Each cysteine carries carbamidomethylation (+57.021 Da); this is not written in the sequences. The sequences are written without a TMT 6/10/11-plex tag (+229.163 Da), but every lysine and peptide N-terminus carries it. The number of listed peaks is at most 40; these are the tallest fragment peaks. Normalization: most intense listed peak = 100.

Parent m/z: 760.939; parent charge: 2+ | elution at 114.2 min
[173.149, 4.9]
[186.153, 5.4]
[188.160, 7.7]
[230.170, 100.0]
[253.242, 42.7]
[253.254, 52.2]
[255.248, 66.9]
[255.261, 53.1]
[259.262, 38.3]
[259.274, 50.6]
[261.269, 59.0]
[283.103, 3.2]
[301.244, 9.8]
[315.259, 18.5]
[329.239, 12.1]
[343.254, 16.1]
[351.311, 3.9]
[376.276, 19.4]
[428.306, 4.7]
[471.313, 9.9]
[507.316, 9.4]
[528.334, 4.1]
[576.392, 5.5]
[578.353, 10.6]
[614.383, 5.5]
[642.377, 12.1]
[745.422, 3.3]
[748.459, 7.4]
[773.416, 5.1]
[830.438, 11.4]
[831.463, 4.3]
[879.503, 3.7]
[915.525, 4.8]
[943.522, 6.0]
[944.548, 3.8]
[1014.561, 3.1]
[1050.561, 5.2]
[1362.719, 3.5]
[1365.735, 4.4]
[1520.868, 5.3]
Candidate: IQGNMGLAMK, probability 99%
PTMs: only the fixed ones
Calculated mass: 1519.8620 Da
Explained intensity: 37%
Cleavages seen: 9 of 9
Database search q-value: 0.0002
Precursor neutral mass: 1519.863 Da
Stretches of unproven order: none
Peak annotations: 376.276 -> y1; 507.316 -> y2; 578.353 -> y3; 748.459 -> y5; 879.503 -> y6; 1050.561 -> y8; 343.254 -> b1; 471.313 -> b2; 528.334 -> b3; 642.377 -> b4; 773.416 -> b5; 830.438 -> b6; 943.522 -> b7; 1014.561 -> b8; 315.259 -> a1; 614.383 -> a4; 745.422 -> a5; 915.525 -> a7; 1520.868 -> p; 230.170 -> tag ion

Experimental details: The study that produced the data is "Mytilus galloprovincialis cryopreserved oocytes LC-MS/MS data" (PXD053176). Sample origin: Mytilus galloprovincialis. The sample: material: oocytes; multiplexed conditions: seawater control, DMSO 1.5 M, ethylene glycol 1.5 M, each cryoprotectant with flash freezing or monitored slow freezing; fraction: 7. Cleaved with trypsin. Mass spectrometer: LTQ Orbitrap Elite.